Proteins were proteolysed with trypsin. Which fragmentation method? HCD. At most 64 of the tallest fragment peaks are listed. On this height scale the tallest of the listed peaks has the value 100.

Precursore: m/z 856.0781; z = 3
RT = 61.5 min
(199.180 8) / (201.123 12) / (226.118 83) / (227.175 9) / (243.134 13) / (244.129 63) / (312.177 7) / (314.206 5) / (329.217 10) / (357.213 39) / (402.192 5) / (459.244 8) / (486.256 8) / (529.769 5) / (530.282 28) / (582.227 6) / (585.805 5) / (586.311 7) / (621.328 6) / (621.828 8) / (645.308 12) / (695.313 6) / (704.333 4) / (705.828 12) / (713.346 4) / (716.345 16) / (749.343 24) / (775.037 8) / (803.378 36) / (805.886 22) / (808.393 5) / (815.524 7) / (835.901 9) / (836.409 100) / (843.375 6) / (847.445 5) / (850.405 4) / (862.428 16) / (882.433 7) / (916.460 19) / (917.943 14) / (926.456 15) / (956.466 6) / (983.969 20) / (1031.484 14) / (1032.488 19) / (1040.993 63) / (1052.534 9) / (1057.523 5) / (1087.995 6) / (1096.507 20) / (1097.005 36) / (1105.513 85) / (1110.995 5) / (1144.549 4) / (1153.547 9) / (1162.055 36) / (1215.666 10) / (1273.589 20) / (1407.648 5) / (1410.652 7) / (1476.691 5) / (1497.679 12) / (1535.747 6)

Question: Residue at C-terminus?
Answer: Arginine (R).

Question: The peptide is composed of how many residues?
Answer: It has 23 residues.

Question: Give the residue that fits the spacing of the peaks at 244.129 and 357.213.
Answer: They sit 113.084 apart, and that matches leucine or isoleucine (L/I) (residue mass 113.084).

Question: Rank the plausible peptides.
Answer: (carb)-SLLENDQLLSHGGQDLSADAFHR
Confidence: 0.99

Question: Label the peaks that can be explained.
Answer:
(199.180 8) [int LL-CO] / (201.123 12) [int LS] / (226.118 83) [b_2-H2O] / (227.175 9) [int LL] / (243.134 13) [int LE] / (244.129 63) [b_2] / (312.177 7) [y_2] / (314.206 5) [int LLS] / (329.217 10) [a_3] / (357.213 39) [b_3] / (402.192 5) [y_7++] / (459.244 8) [y_3] / (486.256 8) [b_4] / (529.769 5) [unassigned] / (530.282 28) [y_4] / (582.227 6) [unassigned] / (585.805 5) [unassigned] / (586.311 7) [unassigned] / (621.328 6) [unassigned] / (621.828 8) [unassigned] / (645.308 12) [y_5] / (695.313 6) [unassigned] / (704.333 4) [unassigned] / (705.828 12) [y_13++] / (713.346 4) [unassigned] / (716.345 16) [y_6] / (749.343 24) [y_14++] / (775.037 8) [y_21+++] / (803.378 36) [y_7] / (805.886 22) [y_15++] / (808.393 5) [unassigned] / (815.524 7) [unassigned] / (835.901 9) [unassigned] / (836.409 100) [unassigned] / (843.375 6) [b_7] / (847.445 5) [unassigned] / (850.405 4) [precursor-NH3+++] / (862.428 16) [y_16++] / (882.433 7) [b_16++] / (916.460 19) [y_8] / (917.943 14) [y_17-NH3++] / (926.456 15) [y_17++] / (956.466 6) [b_8] / (983.969 20) [y_18++] / (1031.484 14) [y_9] / (1032.488 19) [unassigned] / (1040.993 63) [y_19++] / (1052.534 9) [unassigned] / (1057.523 5) [unassigned] / (1087.995 6) [unassigned] / (1096.507 20) [y_20-H2O++] / (1097.005 36) [y_20-NH3++] / (1105.513 85) [y_20++] / (1110.995 5) [unassigned] / (1144.549 4) [unassigned] / (1153.547 9) [y_21-NH3++] / (1162.055 36) [y_21++] / (1215.666 10) [unassigned] / (1273.589 20) [y_12] / (1407.648 5) [unassigned] / (1410.652 7) [y_13] / (1476.691 5) [unassigned] / (1497.679 12) [y_14] / (1535.747 6) [b_14]